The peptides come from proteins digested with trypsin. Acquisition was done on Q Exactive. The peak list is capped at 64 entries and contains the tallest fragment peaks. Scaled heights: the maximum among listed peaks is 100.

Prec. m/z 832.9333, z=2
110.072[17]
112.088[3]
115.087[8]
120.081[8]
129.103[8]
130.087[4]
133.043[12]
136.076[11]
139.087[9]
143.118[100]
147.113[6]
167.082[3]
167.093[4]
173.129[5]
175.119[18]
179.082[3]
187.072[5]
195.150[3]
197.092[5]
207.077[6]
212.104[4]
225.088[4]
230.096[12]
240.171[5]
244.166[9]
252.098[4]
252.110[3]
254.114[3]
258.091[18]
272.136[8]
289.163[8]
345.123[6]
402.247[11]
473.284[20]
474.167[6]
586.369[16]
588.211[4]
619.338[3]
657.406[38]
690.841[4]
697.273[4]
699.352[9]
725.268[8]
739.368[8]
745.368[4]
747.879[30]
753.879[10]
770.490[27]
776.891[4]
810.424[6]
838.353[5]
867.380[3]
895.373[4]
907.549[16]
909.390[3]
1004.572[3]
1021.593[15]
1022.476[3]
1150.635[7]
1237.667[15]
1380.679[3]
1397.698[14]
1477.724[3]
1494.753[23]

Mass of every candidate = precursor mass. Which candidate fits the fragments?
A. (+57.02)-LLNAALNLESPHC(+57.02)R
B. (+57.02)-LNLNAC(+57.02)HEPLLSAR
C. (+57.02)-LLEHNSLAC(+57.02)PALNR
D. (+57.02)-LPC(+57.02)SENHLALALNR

D: (+57.02)-LPC(+57.02)SENHLALALNR. Matched b and y fragment ions: 3 for A, 4 for B, 6 for C and 17 for D.

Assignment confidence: high
Peak labels: 110.072 [immonium H], 112.088 [immonium R-NH3], 133.043 [immonium C(cam)], 143.118 [a(1)], 175.119 [y(1)], 230.096 [internal PC(+57.02)-CO], 240.171 [a(2)], 252.110 [internal NH], 258.091 [internal PC(+57.02)], 272.136 [y(2)-NH3], 289.163 [y(2)], 345.123 [internal PC(+57.02)S], 402.247 [y(3)], 473.284 [y(4)], 474.167 [internal PC(+57.02)SE], 586.369 [y(5)], 588.211 [internal PC(+57.02)SEN], 619.338 [y(11)++], 657.406 [y(6)], 690.841 [y(12)-NH3++], 699.352 [y(12)++], 725.268 [internal PC(+57.02)SENH], 739.368 [y(13)-NH3++], 747.879 [y(13)++], 770.490 [y(7)], 867.380 [a(7)], 895.373 [b(7)], 907.549 [y(8)], 1004.572 [y(9)-NH3], 1021.593 [y(9)], 1150.635 [y(10)], 1237.667 [y(11)], 1380.679 [y(12)-NH3], 1397.698 [y(12)], 1477.724 [y(13)-NH3], 1494.753 [y(13)]